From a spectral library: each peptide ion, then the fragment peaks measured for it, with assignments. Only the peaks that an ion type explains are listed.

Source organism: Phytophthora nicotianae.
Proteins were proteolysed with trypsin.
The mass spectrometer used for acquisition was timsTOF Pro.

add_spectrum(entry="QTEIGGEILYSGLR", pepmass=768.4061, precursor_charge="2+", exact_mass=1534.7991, ms2=[(341.151, 4.0, "b(3)-18"), (359.157, 6.4, "b(3)"), (432.257, 5.6, "y(4)"), (455.217, 6.9, "b(4)-17"), (472.235, 7.2, "b(4)"), (512.242, 4.7, "b(5)-17"), (595.319, 17.4, "y(5)"), (698.303, 10.2, "b(7)-17"), (708.404, 24.9, "y(6)"), (821.481, 18.6, "y(7)"), (924.479, 4.3, "b(9)-17"), (1007.555, 16.5, "y(9)"), (1064.574, 49.1, "y(10)"), (1177.664, 18.2, "y(11)"), (1306.703, 10.6, "y(12)"), (1535.803, 100.0, "prec")])
ID confidence: almost certain